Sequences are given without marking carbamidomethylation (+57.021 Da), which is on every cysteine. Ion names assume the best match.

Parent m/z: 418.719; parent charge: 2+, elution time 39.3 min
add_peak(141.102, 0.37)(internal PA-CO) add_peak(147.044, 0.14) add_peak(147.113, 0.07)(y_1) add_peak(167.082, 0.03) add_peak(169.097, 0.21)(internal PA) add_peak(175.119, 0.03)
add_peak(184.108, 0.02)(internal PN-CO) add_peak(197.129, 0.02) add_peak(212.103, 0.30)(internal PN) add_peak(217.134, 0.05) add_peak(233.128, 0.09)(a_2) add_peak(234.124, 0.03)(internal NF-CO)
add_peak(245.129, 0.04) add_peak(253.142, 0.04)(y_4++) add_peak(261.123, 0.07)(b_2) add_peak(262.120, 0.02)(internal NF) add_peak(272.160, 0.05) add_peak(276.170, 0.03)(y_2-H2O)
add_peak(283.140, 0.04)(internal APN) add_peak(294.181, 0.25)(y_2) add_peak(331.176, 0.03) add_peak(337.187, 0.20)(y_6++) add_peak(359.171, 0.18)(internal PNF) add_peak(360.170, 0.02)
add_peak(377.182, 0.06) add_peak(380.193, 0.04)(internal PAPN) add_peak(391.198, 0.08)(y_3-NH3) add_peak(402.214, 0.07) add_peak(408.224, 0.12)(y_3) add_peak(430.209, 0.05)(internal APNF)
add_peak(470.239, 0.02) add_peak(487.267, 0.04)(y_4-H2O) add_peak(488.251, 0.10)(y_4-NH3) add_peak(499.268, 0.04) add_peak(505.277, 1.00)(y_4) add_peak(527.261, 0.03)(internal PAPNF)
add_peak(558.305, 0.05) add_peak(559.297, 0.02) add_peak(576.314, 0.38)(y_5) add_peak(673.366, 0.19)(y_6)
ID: YPAPNFK
Probability: 0.99
Mods: none
Theoretical neutral mass: 835.4228 Da
Intensity explained: 86%
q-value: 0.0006
From protein: Peroxiredoxin-1 (PRDX1, F6S6J4)
Protein's organism: Equus caballus
Peptide ends: one end was not made by the enzyme
Residues whose order the peaks leave open: none

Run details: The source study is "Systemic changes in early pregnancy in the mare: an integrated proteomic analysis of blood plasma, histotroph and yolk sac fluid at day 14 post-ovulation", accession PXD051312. Species: Equus caballus. Peptides were produced with trypsin as the protease. These are HCD spectra.